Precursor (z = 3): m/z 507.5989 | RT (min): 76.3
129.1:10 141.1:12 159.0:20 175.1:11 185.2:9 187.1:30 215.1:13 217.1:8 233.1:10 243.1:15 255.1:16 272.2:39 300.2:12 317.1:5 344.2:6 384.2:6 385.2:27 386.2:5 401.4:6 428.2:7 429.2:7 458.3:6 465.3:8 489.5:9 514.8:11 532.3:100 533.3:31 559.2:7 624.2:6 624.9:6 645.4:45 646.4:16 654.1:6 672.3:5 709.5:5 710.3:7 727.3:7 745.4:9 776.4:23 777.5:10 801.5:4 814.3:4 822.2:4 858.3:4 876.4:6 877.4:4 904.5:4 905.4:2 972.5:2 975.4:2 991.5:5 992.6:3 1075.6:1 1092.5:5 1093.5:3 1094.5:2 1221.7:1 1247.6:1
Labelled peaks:
a2: 159.0
y1: 175.1
b2: 187.1
b4^2: 215.1
y2-NH3: 255.1
y2: 272.2
b3: 300.2
y3: 385.2
y3 13C: 386.2
b4: 429.2
y4: 532.3
y4 13C: 533.3
y5: 645.4
y5 13C: 646.4
b7-H2O: 727.3
b7: 745.4
y6: 776.4
y6 13C: 777.5
b8-H2O: 858.3
b8: 876.4
b8 13C: 877.4
y7: 904.5
y7 13C: 905.4
y8: 991.5
y8 13C: 992.6
y9: 1092.5
y9 13C: 1093.5
y10: 1221.7
Peptide matches: {"GELETSQMLFIPR": "99%"}
Calculated mass: 1519.7705 Da
Mass error: +2.9 ppm
Share of listed intensity explained: 71%
Backbone bonds with an ion: 11 of 12
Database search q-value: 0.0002
Protein: A-kinase anchor protein SPHKAP (Sphkap, Q6NSW3)
Residues: 328-340
Taxon: Mus musculus
Residues the ladder does not order: G1-E2

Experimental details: Sample species: Mus musculus. The sample: strain: Swiss; material: brain synaptic membrane fraction; time: postnatal day 15. The protein sample was treated with trypsin for digestion. Run on Orbitrap Fusion, fragmented with HCD. MS2 resolution: low (0.5 m/z tolerance).